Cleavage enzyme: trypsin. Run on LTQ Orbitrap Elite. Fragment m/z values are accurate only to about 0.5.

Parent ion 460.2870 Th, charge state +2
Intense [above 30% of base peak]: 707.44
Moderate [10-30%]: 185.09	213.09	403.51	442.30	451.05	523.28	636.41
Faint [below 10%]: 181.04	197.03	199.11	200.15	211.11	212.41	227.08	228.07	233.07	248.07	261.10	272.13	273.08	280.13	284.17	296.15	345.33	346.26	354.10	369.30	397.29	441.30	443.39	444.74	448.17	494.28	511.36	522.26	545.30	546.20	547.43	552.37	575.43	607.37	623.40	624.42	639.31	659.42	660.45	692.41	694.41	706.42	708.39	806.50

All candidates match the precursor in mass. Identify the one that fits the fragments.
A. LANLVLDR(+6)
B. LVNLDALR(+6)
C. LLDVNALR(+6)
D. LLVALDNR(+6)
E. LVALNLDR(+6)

Choice E (LVALNLDR(+6)). b and y ions that find a matching peak: 7 for A, 6 for B, 5 for C, 6 for D and 13 for E.

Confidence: almost certain, 99%
Explained peaks: 707.44: y6+; 451.05: precursor-H2O++; 213.09: b2+; 185.09: a2+; 523.28: y4+; 636.41: y5+; 284.17: b3+; 708.39: y6+ isotope; 397.29: b4+; 296.15: y2+; 369.30: a4+; 806.50: y7+; 607.37: b6-NH3+; 494.28: b5-NH3+; 624.42: b6+; 511.36: b5+